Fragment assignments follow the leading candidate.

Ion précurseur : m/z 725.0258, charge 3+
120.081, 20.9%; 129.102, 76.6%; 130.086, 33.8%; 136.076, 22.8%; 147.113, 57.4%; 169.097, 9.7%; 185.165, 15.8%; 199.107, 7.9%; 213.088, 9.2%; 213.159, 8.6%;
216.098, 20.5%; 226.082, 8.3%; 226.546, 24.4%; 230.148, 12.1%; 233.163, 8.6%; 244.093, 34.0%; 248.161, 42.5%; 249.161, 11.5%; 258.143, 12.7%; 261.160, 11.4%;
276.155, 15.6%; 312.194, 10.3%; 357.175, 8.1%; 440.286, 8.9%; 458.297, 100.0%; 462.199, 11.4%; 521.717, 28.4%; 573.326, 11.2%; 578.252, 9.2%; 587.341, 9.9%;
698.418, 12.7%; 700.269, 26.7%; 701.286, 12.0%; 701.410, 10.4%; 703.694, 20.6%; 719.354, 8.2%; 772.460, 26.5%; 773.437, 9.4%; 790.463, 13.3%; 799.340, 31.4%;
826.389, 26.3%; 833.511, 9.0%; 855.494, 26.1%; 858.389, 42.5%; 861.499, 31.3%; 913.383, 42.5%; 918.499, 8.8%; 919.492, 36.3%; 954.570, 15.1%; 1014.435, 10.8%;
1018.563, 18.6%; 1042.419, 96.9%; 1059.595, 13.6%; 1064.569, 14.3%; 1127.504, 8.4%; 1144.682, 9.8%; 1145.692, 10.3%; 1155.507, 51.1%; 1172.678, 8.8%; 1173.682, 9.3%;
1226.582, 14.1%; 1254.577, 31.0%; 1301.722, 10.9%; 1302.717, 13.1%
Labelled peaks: {"y1": 147.11, "y2": 248.16, "y4": 458.30, "y5": 573.33, "y7": 772.46, "y8": 919.49, "y9": 1018.56, "b6": 700.27, "b7": 799.34, "b8": 913.38, "b9": 1042.42, "b9^2": 521.72, "b10": 1155.51, "b11": 1254.58, "b15^2": 858.39, "y1-H2O": 129.10, "y1-NH3": 130.09, "y2-H2O": 230.15, "y4-H2O": 440.29, "y8-CH4SO": 855.49, "a9": 1014.44, "a11": 1226.58, "prec-CH4SO^3": 703.69, "prec-NH3^3": 719.35, "internal LV-CO": 185.17, "internal DP": 213.09, "internal LV": 213.16, "internal NE-CO": 216.10, "internal NE-H2O": 226.08, "internal NE": 244.09, "internal PLT": 312.19, "internal NEL": 357.18, "internal M[Oxidation]AKD": 462.20}
Ranked matches:
- C[Pyro-carbamidomethyl]PSRTDVNELVM[Oxidation]AKDPLTK, moderate, 70%
- anything else, very low, 30%

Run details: Sample: Fervidobacterium pennivorans DSM 9078. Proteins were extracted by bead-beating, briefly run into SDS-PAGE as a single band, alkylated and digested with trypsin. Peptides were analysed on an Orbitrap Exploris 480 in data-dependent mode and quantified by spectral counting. Recorded for this sample: strain: DSM 9078; genome: CP003260. For digestion, trypsin was used. The data come from Orbitrap Exploris 480.